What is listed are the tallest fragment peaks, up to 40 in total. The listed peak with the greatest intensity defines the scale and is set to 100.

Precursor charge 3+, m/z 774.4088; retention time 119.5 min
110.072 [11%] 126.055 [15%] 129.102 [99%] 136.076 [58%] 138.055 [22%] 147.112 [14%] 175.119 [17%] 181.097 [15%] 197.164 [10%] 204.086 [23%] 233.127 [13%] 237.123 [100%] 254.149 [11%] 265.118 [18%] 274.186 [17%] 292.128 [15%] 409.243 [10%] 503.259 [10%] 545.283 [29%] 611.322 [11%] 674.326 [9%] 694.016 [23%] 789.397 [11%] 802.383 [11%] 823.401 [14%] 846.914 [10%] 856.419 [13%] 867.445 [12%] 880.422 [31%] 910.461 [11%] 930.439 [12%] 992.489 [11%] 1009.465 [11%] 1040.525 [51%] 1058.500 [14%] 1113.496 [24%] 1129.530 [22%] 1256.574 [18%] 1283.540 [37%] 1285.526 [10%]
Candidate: KLPYKNPTHLAQQQEPWSR
Estimated confidence: firm
PTMs: none
Error: -1.3 ppm
Backbone bonds with an ion: 10 of 18
Protein match: Cilia- and flagella-associated protein 276 (CFAP276, Q5T5A4)
Organism: Homo sapiens
Order not fixed by the main ion series: K1-L2, P3-Y4, K5-N6, P7-L10, P16-S18
Marked peaks: 136.076 Y immonium; 1040.525 y17++; 545.283 y4; 694.016 y17+++; 1129.530 y9; 175.119 y1; 1058.500 y8; 930.439 y7; 910.461 y15++; 789.397 y13++; 802.383 y6; 110.072 H immonium; 503.259 int(PYKN); 674.326 y5

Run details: Source organism: Homo sapiens. Sample details: material: ejaculated spermatozoa. The proteins had been digested by trypsin. Fragmentation mode: HCD.